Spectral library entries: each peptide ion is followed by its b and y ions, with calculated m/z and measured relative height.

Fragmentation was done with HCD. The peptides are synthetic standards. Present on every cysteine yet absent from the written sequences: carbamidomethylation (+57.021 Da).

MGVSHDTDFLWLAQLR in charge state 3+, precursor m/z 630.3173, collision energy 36
175.119 <18> [y1] 288.203 <6> [y2] 416.262 <15> [y3] 422.169 <2> [b8^2] 487.299 <100> [y4] 512.229 <3> [b5] 600.383 <92> [y5] 627.255 <10> [b6] 645.285 <2> [b11^2] 728.303 <6> [b7]
786.462 <73> [y6] 843.330 <33> [b8] 899.546 <7> [y7] 990.399 <40> [b9] 1103.483 <25> [b10]

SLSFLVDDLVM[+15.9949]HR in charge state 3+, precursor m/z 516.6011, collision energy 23
201.123 <18> [b2] 288.155 <3> [b3] 451.213 <2> [y7^2] 459.213 <2> [y3] 500.748 <7> [y8^2] 557.290 <12> [y9^2] 558.282 <2> [y4] 630.824 <13> [y10^2] 674.340 <100> [y11^2] 730.882 <1> [y12^2]
901.420 <3> [y7] 1000.488 <1> [y8]

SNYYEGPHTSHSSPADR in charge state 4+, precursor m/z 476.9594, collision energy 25
175.119 <9> [y1] 202.082 <59> [b2] 229.622 <16> [y4^2] 273.138 <2> [y5^2] 316.654 <2> [y6^2] 361.183 <3> [y3] 365.146 <7> [b3] 365.504 <2> [y10^3] 385.183 <2> [y7^2] 397.855 <3> [y11^3]
416.862 <32> [y12^3] 428.699 <2> [y8^2] 458.236 <45> [y4] 459.876 <53> [y13^3] 479.223 <7> [y9^2] 514.231 <73> [y14^3] 545.268 <13> [y5] 547.752 <5> [y10^2] 568.585 <100> [y15^3] 596.279 <15> [y11^2]
606.599 <5> [y16^3] 624.789 <52> [y12^2] 632.300 <15> [y6] 689.311 <57> [y13^2] 769.359 <1> [y7] 770.842 <25> [y14^2] 856.391 <2> [y8] 957.438 <1> [y9]

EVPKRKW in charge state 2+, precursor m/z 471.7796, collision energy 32
205.097 <9> [y1] 229.118 <8> [b2] 357.724 <97> [y5^2] 369.735 <4> [b6^2] 407.258 <5> [y6^2] 489.293 <7> [y3] 617.388 <17> [y4] 714.441 <100> [y5] 738.462 <5> [b6]

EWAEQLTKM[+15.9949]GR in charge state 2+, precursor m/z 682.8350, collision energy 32
175.119 <26> [y1] 232.140 <36> [y2] 316.129 <65> [b2] 361.205 <3> [y6^2] 379.176 <32> [y3] 387.166 <32> [b3] 425.234 <18> [y7^2] 489.755 <25> [y8^2] 507.271 <40> [y4] 516.209 <17> [b4]
525.274 <77> [y9^2] 608.318 <100> [y5] 618.314 <34> [y10^2] 644.267 <12> [b5] 721.403 <87> [y6] 757.352 <4> [b6] 849.461 <73> [y7] 978.504 <64> [y8] 1049.541 <95> [y9]

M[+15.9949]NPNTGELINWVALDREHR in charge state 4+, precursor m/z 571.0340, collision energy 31
175.119 <15> [y1] 262.086 <9> [b2] 299.164 <7> [y4^2] 312.178 <15> [y2] 448.738 <13> [y7^2] 473.181 <3> [b4] 498.273 <24> [y8^2] 574.229 <3> [b5] 591.312 <37> [y9^2] 597.322 <5> [y4]
631.250 <3> [b6] 648.334 <100> [y10^2] 704.876 <39> [y11^2] 760.293 <24> [b7] 761.418 <15> [y12^2] 825.939 <6> [y13^2] 854.450 <4> [y14^2] 873.377 <14> [b8] 896.470 <2> [y7] 961.995 <1> [y16^2]

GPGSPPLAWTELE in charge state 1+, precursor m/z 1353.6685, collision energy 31
155.081 <2> [b2] 212.103 <2> [b3] 299.135 <2> [b4] 396.188 <7> [b5] 606.325 <22> [b7] 677.362 <37> [b8] 748.351 <2> [y6] 863.441 <24> [b9] 958.488 <6> [y8] 964.489 <7> [b10]
1055.541 <100> [y9] 1093.531 <8> [b11] 1142.573 <3> [y10] 1206.615 <9> [b12] 1296.647 <2> [y12]

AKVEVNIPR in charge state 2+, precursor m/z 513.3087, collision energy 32
175.119 <2> [y1] 200.139 <38> [b2] 272.172 <12> [y2] 299.208 <15> [b3] 385.256 <4> [y3] 428.250 <4> [b4] 477.790 <20> [y8^2] 499.299 <16> [y4] 527.319 <2> [b5] 598.367 <28> [y5]
727.410 <63> [y6] 754.446 <1> [b7] 826.478 <100> [y7]

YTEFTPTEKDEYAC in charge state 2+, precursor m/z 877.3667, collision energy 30
179.048 <100> [y1] 250.086 <48> [y2] 265.118 <31> [b2] 394.161 <32> [b3] 541.229 <7> [b4] 556.732 <7> [y9^2] 642.277 <16> [b5] 785.313 <9> [y6] 914.356 <6> [y7] 1112.456 <92> [y9]
1213.504 <26> [y10] 1341.584 <8> [b11]

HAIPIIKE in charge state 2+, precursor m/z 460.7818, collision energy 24
148.060 <4> [y1] 209.103 <38> [b2] 266.666 <2> [b5^2] 276.155 <58> [y2] 322.187 <55> [b3] 387.255 <3> [b7^2] 389.239 <10> [y3] 419.240 <5> [b4] 532.324 <50> [b5] 599.376 <33> [y5]
645.408 <100> [b6] 712.460 <25> [y6] 783.497 <19> [y7]

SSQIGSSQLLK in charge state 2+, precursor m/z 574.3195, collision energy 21
147.113 <10> [y1] 175.071 <5> [b2] 260.197 <6> [y2] 303.130 <35> [b3] 373.281 <2> [y3] 416.214 <31> [b4] 473.235 <6> [b5] 487.287 <29> [y9^2] 501.340 <2> [y4] 530.803 <5> [y10^2]
560.267 <2> [b6] 588.372 <7> [y5] 675.404 <13> [y6] 732.425 <100> [y7] 845.509 <42> [y8] 888.442 <3> [b9] 973.568 <4> [y9] 1001.526 <5> [b10]

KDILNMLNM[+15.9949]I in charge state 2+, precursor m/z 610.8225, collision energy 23
132.102 <10> [y1] 244.129 <9> [b2] 279.137 <39> [y2] 357.213 <18> [b3] 393.180 <40> [y3] 414.736 <4> [b7^2] 470.297 <30> [b4] 471.758 <21> [b8^2] 506.264 <18> [y4] 545.275 <100> [b9^2]
584.340 <13> [b5] 637.305 <22> [y5] 715.381 <28> [b6] 751.348 <17> [y6] 828.465 <49> [b7] 864.432 <11> [y7] 942.508 <59> [b8] 1089.543 <26> [b9]